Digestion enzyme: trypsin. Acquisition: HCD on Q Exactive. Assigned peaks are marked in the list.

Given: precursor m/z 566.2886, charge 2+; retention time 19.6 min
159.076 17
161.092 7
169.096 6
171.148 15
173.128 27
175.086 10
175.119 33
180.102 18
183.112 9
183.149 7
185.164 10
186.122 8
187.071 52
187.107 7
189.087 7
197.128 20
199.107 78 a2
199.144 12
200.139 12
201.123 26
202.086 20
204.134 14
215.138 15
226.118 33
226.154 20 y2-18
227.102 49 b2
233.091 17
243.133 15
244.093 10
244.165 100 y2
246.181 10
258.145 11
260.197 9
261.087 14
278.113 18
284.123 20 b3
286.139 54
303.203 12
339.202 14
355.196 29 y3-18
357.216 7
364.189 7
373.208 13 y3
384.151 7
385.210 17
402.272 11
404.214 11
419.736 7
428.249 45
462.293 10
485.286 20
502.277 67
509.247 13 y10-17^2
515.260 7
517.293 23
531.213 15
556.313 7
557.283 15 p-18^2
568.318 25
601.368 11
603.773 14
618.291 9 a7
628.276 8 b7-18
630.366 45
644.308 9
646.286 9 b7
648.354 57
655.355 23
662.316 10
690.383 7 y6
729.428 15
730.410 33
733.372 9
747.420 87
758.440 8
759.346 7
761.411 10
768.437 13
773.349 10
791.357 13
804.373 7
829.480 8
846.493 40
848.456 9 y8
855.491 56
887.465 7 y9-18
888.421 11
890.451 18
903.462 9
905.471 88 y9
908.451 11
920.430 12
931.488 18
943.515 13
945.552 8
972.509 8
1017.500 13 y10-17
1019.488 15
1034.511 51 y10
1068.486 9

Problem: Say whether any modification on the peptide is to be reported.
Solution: No, none to report.

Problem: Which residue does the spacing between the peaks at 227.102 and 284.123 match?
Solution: Peak-to-peak difference 57.021; matches glycine (G), residue mass 57.021.

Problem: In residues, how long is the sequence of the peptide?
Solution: Its length is 11 residues.

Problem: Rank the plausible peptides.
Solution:
* PEGTGGFIEPK (99%)

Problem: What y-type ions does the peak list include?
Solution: y2, y3, y6, y8, y9 and y10.

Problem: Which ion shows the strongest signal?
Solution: m/z 244.165 is labelled y2, which refers to the last 2 residues (PK), charge 1+.

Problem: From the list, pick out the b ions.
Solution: b2, b3 and b7.